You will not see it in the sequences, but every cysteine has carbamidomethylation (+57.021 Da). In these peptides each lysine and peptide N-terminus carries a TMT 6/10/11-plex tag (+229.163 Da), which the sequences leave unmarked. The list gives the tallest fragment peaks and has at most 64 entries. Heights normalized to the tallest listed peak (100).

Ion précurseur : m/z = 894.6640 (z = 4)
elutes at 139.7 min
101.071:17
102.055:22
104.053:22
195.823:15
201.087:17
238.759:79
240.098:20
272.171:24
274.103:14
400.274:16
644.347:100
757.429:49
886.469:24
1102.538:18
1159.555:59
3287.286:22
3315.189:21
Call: VAEDLESEGLMAEEVQAVQQQEVY(+79.97)GMMPR, 90%
Precursor mass error: +1.0 ppm | Cleavages seen: 7 of 28 | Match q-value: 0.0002 | Observed mass: 3574.627 Da | Residues the ladder does not order: V1-A2, E3-D4, S7-E8, L10-M27, P28-R29
Matched peaks:
imm. Q	101.071
imm. E	102.055
imm. M	104.053
AE internal	201.087
y2	272.171
SEG internal	274.103
b2	400.274
b4	644.347
b5	757.429
b6	886.469
b8	1102.538
b9	1159.555

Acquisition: The sample derives from Homo sapiens. Sample details: material: epithelial cells; health: HER2-positive breast cancer; extract: phosphotyrosine immunoprecipitation and IMAC phosphopeptide enrichment. The digest was prepared with trypsin. Data were collected with HCD fragmentation on Q Exactive.